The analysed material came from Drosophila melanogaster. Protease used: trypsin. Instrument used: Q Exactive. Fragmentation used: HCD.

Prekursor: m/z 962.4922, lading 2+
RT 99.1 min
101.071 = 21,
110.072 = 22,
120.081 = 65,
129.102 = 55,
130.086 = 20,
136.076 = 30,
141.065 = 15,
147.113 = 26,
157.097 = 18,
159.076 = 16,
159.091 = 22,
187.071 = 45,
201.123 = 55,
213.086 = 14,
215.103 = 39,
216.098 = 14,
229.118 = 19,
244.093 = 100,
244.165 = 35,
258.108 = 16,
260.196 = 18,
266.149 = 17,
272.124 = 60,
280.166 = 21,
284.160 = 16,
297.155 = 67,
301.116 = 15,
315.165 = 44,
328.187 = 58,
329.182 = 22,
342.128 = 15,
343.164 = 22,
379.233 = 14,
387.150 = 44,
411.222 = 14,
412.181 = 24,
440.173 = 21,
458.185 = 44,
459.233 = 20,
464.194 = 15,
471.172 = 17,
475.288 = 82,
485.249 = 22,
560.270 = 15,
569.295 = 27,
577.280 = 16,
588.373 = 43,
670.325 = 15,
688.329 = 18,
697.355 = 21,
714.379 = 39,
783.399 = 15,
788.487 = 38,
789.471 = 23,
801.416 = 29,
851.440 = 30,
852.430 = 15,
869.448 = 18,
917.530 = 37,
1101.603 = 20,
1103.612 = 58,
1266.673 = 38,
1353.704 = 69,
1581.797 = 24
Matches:
- ADGVDISYWESLLSQLK (confidence 0.99)
Chemical formula: C87H134N20O29 | Monoisotopic mass: 1922.9626 Da | Error: +3.8 ppm | Cleavages seen: 13 of 16 | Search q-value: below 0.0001
Assignments: y1 = 147.113; y2 = 260.196; y4 = 475.288; y5 = 588.373; y7 = 788.487; y8 = 917.530; y9 = 1103.612; y10 = 1266.673; y11 = 1353.704; y15++ = 869.448; b2 = 187.071; b3 = 244.093; b4 = 343.164; b5 = 458.185; y1-H2O = 129.102; y1-NH3 = 130.086; b5-H2O = 440.173; a2 = 159.076; a3 = 216.098; a4 = 315.165; int GV = 157.097; int IS = 201.123; int VD = 215.103; int DI = 229.118; int DGV = 272.124; int VDI = 328.187; int LSQ = 329.182; int DGVD = 387.150; Imm-Q = 101.071; Imm-Y = 136.076; Imm-W = 159.091